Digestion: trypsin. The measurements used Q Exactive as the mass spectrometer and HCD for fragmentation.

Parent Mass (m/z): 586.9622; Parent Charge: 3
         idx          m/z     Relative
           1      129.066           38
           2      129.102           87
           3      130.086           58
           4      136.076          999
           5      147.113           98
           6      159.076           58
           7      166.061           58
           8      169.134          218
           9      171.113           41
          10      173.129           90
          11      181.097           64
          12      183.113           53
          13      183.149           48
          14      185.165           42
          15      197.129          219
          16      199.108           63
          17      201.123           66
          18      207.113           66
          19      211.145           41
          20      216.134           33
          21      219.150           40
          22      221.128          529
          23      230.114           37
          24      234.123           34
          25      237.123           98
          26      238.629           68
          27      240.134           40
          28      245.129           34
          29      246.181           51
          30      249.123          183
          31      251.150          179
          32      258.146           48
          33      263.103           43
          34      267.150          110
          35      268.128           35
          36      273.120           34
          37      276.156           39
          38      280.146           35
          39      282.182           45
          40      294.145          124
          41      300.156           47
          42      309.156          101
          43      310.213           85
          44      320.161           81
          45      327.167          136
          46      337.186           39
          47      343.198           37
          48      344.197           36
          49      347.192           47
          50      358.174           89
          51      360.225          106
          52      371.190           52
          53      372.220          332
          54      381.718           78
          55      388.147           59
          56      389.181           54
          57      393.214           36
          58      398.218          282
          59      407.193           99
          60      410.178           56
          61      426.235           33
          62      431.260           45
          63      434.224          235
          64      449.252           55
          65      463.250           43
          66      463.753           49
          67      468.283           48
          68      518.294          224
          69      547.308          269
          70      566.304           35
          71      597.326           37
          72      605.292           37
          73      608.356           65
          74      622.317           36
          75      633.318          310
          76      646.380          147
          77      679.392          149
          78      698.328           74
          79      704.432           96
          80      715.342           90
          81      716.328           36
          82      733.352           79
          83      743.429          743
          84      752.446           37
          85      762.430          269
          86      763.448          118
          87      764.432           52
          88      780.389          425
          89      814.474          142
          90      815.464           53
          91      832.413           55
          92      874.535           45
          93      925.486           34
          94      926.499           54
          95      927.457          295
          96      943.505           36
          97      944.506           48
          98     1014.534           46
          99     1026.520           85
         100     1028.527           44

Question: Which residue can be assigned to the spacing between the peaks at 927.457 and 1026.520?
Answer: Delta = 99.063; match: valine (V) (residue mass 99.068).

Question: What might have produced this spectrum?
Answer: TFASPTQVFFDSANVK
Conf.: 99%

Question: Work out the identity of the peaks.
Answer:
y1-H2O: 129.102
y1-NH3: 130.086
y1: 147.113
y4^2: 216.134
a2: 221.128
y2: 246.181
b2: 249.123
int SAN: 273.120
int PTQ-H2O: 309.156
b3: 320.161
int PTQ: 327.167
y3-NH3: 343.198
y3: 360.225
int DSAN: 388.147
b4-H2O: 389.181
b4: 407.193
int PTQV: 426.235
y4: 431.260
y5: 518.294
b6: 605.292
y6: 633.318
b7-H2O: 715.342
b7-NH3: 716.328
b7: 733.352
y7: 780.389
b8: 832.413
y8: 927.457
y9: 1026.520

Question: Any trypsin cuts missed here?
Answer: No missed cleavages.

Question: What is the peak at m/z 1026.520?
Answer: The peak at m/z 1026.520 is assigned to y9, which represents the last 9 residues (VFFDSANVK), charge 1+.